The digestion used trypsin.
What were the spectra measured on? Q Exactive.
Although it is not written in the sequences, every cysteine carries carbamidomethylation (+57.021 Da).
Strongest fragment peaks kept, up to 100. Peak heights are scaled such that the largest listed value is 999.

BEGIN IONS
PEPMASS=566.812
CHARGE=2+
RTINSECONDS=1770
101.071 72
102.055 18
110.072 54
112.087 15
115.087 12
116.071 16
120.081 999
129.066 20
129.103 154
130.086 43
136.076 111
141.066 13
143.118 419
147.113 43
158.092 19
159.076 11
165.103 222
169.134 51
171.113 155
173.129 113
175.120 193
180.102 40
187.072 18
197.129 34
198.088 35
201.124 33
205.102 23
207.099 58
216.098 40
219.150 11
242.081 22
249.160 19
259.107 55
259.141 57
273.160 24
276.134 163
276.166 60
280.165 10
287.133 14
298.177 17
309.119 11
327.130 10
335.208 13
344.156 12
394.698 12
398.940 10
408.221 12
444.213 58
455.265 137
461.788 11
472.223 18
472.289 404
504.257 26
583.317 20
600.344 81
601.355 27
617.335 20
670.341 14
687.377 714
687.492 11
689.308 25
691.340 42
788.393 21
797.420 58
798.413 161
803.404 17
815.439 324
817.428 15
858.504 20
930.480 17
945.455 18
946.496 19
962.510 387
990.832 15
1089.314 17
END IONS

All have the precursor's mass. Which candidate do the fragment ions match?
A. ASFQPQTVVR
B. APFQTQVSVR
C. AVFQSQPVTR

C, sequence AVFQSQPVTR.

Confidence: high
Peak annotations: immonium F (120.081), y6 (687.377), a2 (143.118), y4 (472.289), y8 (962.510), y7 (815.439), y1 (175.120), int FQ (276.134), y7-NH3 (798.413), b2 (171.113), y4-NH3 (455.265), int VT-CO (173.129), y5 (600.344), immonium Q (101.071), y2 (276.166), y7-H2O (797.420), y2-NH3 (259.141), int PV-CO (169.134), int QS (216.098), int QS-H2O (198.088), int PV (197.129), int VT (201.124), y5-NH3 (583.317), y1-NH3 (158.092), int PVT (298.177), immonium R-NH3 (112.087), y6-NH3 (670.341), int QSQ (344.156), y7^2 (408.221), int PVT-H2O (280.165)